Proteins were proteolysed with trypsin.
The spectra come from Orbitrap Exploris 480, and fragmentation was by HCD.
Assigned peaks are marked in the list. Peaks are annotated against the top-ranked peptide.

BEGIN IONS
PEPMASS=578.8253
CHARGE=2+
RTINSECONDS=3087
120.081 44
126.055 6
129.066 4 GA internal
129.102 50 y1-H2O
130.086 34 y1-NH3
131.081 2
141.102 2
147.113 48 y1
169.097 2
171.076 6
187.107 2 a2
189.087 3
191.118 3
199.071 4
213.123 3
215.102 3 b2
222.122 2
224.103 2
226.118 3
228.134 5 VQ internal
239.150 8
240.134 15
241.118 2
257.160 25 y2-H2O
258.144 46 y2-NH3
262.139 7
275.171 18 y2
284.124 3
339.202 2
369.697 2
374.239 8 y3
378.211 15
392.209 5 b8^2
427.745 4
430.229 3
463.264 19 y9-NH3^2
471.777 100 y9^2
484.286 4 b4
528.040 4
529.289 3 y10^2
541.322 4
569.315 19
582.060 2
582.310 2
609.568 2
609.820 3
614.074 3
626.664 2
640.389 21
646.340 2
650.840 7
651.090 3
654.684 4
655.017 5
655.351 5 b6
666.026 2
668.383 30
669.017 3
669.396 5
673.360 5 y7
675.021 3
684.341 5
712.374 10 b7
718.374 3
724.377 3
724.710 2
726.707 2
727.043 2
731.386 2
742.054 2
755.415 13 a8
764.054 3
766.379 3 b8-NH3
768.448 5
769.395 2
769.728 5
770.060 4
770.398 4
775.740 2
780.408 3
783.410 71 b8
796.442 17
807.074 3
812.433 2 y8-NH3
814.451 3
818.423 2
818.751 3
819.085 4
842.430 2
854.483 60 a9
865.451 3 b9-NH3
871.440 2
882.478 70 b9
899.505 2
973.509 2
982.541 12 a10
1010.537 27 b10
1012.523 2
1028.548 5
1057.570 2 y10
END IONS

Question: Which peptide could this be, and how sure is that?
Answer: VDIRGNGAVQK, probability 0.99

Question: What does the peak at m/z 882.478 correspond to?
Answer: The peak at m/z 882.478 is b9: the first 9 residues (VDIRGNGAV), charge 1+.

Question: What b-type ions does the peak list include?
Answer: b2, b4, b6, b7, b8, b9 and b10.

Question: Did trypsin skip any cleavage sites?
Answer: The count is 1, after R4.

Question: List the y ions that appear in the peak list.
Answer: y1, y2, y3, y7, y9 and y10.